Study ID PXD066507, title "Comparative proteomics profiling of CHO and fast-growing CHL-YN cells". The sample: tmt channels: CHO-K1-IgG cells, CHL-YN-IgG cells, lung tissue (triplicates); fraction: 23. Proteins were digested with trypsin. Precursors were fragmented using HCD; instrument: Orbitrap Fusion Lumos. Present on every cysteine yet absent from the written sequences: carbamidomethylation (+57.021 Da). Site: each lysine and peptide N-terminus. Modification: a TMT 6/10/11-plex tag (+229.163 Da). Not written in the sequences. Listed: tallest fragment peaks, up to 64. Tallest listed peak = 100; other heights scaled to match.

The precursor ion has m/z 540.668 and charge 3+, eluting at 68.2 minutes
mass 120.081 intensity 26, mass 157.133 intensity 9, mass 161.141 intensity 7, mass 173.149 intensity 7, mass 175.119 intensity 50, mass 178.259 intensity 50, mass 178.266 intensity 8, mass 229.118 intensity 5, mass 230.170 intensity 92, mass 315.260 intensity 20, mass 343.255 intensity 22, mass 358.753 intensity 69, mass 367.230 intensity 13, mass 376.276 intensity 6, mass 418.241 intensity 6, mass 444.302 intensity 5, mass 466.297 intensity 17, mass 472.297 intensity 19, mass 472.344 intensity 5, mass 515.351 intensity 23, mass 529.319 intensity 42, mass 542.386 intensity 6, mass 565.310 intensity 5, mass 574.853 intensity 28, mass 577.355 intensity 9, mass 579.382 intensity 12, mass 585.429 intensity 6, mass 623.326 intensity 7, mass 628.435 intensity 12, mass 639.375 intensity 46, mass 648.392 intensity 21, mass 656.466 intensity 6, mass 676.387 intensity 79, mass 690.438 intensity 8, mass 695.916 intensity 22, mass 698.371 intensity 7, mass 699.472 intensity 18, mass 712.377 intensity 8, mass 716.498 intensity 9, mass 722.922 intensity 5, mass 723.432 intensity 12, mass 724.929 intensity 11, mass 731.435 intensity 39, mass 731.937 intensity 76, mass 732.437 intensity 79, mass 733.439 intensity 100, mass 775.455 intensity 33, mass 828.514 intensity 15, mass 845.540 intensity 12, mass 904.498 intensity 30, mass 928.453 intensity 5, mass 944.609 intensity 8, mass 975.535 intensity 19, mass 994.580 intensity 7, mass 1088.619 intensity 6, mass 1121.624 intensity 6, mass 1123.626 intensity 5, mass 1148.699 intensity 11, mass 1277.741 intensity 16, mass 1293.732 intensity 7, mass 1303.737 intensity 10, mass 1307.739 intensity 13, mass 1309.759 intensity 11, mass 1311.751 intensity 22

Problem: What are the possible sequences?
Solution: IEGFVEALKR, very strong

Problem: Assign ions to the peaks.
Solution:
mz,ion
230.17,cleaved tag
676.39,b(4)
358.75,y(4)(2+)
175.12,y(1)
639.38,y(9)(2+)
529.32,b(3)
775.46,b(5)
904.50,b(6)
574.85,y(8)(2+)
120.08,imm(F)
515.35,y(2)-NH3
343.26,b(1)
648.39,a(4)
315.26,a(1)
472.30,b(2)
975.54,b(7)
699.47,y(4)-NH3
1277.74,y(9)
828.51,y(5)-NH3
628.44,y(3)-NH3
845.54,y(5)
1148.70,y(8)
716.50,y(4)
944.61,y(6)
542.39,int ALK
1088.62,b(8)
444.30,a(2)
229.12,int VE

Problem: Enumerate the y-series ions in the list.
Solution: y1, y4, y5, y6, y8 and y9.

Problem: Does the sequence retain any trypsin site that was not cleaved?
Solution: Yes; the enzyme missed 1, after K9.

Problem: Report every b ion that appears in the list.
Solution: b1, b2, b3, b4, b5, b6, b7 and b8.